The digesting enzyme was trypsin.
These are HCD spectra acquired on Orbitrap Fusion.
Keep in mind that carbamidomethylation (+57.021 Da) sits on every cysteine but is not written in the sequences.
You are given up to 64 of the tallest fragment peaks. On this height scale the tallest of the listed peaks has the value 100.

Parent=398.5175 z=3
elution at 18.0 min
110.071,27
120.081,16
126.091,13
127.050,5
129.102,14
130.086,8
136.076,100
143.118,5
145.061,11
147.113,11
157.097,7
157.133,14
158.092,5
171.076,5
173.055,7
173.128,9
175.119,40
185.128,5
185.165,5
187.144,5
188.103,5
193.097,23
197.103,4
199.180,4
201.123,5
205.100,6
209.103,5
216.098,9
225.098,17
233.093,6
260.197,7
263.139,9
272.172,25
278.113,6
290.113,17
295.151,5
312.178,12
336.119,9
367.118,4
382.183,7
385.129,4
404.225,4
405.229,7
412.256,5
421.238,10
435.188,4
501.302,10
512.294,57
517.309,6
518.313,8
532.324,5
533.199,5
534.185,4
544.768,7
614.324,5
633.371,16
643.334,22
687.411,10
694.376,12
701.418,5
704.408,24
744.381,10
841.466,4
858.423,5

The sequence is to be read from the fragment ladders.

Taking the precursor at m/z 398.5175 with its charge of 3+, we get a neutral mass of 1192.531 Da.

Stepping through the y ions from the C-terminus, beginning from water plus a proton (19.018):
y1 175.119: +156.101 = R
y2 312.178: +137.059 = H
y4 512.294: +200.116 = tentatively L/I + S, or T + V, order unknown
y5 643.334: +131.040 = M
y6 744.381: +101.047 = T
y7 858.423: +114.042 = N
Step from the final y ion to the whole peptide (MH+): 335.11 = unidentified residues

b series, N-terminal residue first, counted from a proton (1.007):
b2 173.055: +172.048 = tentatively D + G, order unknown
b3 336.119: +163.064 = Y

Result: <gap 172.048>YNTM<gap 200.116>HR, incomplete where a mass is shown.

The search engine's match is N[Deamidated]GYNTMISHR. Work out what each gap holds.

172.048 = N[Deamidated]G (calculated 172.048)
200.116 = IS (calculated 200.116)
Whole peptide: calculated 1192.530 Da, measured 1192.531.

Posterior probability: 0.95
Explained peaks: 175.119 [y1+], 312.178 [y2+], 512.294 [y4+], 643.334 [y5+], 744.381 [y6+], 858.423 [y7+], 173.055 [b2+], 336.119 [b3+], 158.092 [y1-NH3+], 295.151 [y2-NH3+], 382.183 [y3-NH3+], 533.199 [b5-H2O+], 534.185 [b5-NH3+], 145.061 [a2+], 173.128 [internal IS-CO], 188.103 [internal NT-CO], 197.103 [internal SH-CO], 201.123 [internal IS], 205.100 [internal TM-CO], 216.098 [internal NT], 225.098 [internal SH], 233.093 [internal TM], 278.113 [internal YN], 110.071 [Imm-H], 136.076 [Imm-Y]